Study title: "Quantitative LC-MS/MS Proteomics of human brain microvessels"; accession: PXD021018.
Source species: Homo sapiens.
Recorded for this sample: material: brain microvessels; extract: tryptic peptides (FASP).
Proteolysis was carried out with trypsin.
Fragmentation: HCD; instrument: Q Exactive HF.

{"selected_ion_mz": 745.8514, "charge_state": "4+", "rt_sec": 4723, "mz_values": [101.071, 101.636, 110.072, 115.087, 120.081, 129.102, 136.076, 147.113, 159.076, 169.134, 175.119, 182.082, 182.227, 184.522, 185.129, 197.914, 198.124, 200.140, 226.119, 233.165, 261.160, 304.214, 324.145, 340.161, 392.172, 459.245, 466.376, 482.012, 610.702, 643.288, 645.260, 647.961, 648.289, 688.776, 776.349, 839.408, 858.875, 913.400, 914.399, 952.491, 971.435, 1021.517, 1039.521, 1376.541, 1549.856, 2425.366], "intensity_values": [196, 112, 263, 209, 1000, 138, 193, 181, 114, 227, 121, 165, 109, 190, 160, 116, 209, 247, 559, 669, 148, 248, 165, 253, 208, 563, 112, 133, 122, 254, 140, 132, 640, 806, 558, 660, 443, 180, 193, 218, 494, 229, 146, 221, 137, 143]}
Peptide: SLGHM[+15.9949]TPVLSPQNLLSC[+57.0215]DTHQQQGC[+57.0215]R
Match confidence: 90%
Modified residues: oxidation on M5, carbamidomethylation on C17 and carbamidomethylation on C25
Chemical formula: C121H198N40O42S3
Bonds covered: 12 of 25
Species: Homo sapiens
Specificity: one end was not made by the enzyme
Stretches of unproven order: S1-T6, P7-V8, P11-Q12, N13-L15, C17-T19, G24-C25
Peak labels:
ion	m/z
imm(Q)	101.071
imm(H)	110.072
y1	175.119
int. PQ-CO	198.124
int. PQ	226.119
int. PQN	340.161
y3	392.172
b6	643.288
y10²⁺	645.260
y16³⁺	647.961
y5	648.289
y11²⁺	688.776
y6	776.349
b8	839.408
y14²⁺	858.875
y7	913.400
y15-NH3²⁺	914.399
b9	952.491
y16²⁺	971.435
b10-H2O	1021.517
b10	1039.521
y11	1376.541